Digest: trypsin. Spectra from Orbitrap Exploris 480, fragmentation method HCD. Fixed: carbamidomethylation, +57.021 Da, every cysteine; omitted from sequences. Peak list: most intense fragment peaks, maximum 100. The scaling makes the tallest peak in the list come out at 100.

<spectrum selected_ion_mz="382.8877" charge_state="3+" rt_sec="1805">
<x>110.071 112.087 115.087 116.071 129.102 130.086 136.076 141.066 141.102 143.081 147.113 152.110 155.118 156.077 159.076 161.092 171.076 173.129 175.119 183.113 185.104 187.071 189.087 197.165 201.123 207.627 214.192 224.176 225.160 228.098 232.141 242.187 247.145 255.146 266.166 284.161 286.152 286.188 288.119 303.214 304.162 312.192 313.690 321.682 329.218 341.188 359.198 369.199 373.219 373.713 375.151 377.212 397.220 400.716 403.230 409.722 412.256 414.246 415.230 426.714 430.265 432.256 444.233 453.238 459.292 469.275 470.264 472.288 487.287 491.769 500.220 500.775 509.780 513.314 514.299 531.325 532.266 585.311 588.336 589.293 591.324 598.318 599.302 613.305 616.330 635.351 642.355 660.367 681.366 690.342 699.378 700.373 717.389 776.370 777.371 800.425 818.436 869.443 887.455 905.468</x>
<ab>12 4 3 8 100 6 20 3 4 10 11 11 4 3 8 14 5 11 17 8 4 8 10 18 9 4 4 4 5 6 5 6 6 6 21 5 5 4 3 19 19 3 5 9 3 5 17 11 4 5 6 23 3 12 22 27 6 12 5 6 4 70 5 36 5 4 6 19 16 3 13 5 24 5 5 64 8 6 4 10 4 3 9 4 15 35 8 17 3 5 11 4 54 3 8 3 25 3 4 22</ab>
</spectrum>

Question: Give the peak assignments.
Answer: y1 +K at 147.113; y2 +R at 303.214; y2++ at 152.110; y3 +E at 432.256; y4 +V at 531.325; y4++ at 266.166; y5 +E at 660.367; y6 +G at 717.389; y6++ at 359.198; y7 +T at 818.436; y7++ at 409.722; y8 +S at 905.468; y8++ at 453.238; y9++ +L at 509.780; b2 +KL at 242.187; b3 +S at 329.218; b4 +T at 430.265; b5 +G at 487.287; b6 +E at 616.330; b9++ +VER at 500.775; y1-H2O at 129.102; y1-NH3 at 130.086; y2-NH3 at 286.188; y3-H2O at 414.246; y3-NH3 at 415.230; y3-H2O++ at 207.627; y4-H2O at 513.314; y4-NH3 at 514.299; y5-H2O at 642.355; y5-H2O++ at 321.682; y6-H2O at 699.378; y7-H2O at 800.425; y7-H2O++ at 400.716; y8-H2O at 887.455; y8-H2O++ at 444.233; b2-H2O at 224.176; b2-NH3 at 225.160; b3-NH3 at 312.192; b4-H2O at 412.256; b5-H2O at 469.275; b5-NH3 at 470.264; b6-H2O at 598.318; b6-NH3 at 599.302; b9-H2O++ at 491.769; a2 at 214.192; a5 at 459.292; a6 at 588.336; parent-NH3+++ at 377.212; int. TG-H2O at 141.066; int. TG at 159.076; int. ST-CO at 161.092; int. ST-H2O at 171.076; int. LS-CO at 173.129; int. LS-H2O at 183.113; int. GE at 187.071; int. ST at 189.087; int. LS at 201.123; int. ER at 286.152; int. TGE at 288.119; int. STGE at 375.151; Imm-R-NH3 at 112.087

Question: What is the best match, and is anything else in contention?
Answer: KLSTGEVERK
Chance of being right: 99%
Next best: -

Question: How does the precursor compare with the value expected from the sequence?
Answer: Theoretical m/z = 382.8874, thus error = +0.7 ppm.

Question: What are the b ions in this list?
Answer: b2, b3, b4, b5, b6 and b9.

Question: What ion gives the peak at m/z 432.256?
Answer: It is y3 at m/z 432.256: the last 3 residues (ERK), charge 1+.